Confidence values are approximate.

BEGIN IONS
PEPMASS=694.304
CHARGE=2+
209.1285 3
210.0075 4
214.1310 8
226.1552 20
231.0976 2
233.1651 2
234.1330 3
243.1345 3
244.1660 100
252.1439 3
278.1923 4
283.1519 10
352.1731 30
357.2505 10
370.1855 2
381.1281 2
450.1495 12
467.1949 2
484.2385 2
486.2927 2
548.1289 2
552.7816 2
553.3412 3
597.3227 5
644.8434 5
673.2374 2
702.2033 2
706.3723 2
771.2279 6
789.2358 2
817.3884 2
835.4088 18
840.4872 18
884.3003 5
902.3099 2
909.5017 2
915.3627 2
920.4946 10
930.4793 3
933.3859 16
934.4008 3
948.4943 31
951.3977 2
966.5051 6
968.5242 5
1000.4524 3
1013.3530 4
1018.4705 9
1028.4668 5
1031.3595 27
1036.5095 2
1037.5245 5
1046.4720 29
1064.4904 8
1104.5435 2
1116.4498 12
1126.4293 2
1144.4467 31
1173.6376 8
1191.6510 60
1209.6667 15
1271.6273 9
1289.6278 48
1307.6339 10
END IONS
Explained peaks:
244.1660  y2 +PK
357.2505  y3 +I
486.2927  y4 +E
840.4872  y8
214.1310  b2 +RG
381.1281  b3 +S[Phospho]
548.1289  b4 +S[Phospho]
702.2033  b6 +PG
789.2358  b7 +S
902.3099  b8 +L
1031.3595  b9 +E
1144.4467  b10 +I
226.1552  y2-H2O
909.5017  y9-H3PO4
283.1519  b3-H3PO4
450.1495  b4-H3PO4
771.2279  b7-H2O
884.3003  b8-H2O
933.3859  b9-H3PO4
1013.3530  b9-H2O
467.1949  b9-H3PO4 2+
1046.4720  b10-H3PO4
1126.4293  b10-H2O
1116.4498  a10
243.1345  internal-LE
484.2385  internal-PGSLE
597.3227  internal-PGSLEI
Interpretation: RGS[Phospho]S[Phospho]PGSLEIPK
Confidence in the match: 99%
PTMs: phosphorylation on S3 and phosphorylation on S4
Theoretical neutral mass: 1386.5946 Da
Bonds covered: 8 of 11
Protein match: Ral GTPase-activating protein subunit alpha-1 (RALGAPA1, Q6GYQ0)
Location: 858-869
Organism: Homo sapiens
Observed mass: 1386.593 Da

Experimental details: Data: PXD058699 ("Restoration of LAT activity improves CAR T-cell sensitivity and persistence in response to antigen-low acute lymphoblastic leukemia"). The specimen is from Homo sapiens. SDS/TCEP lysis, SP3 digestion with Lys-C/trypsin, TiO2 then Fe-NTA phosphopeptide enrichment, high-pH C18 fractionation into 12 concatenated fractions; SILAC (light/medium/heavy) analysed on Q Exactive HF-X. Proteolysis: trypsin. Data were collected on Q Exactive HF-X. Processing: isotope clusters collapsed and converted to charge 1; other peaks left as measured.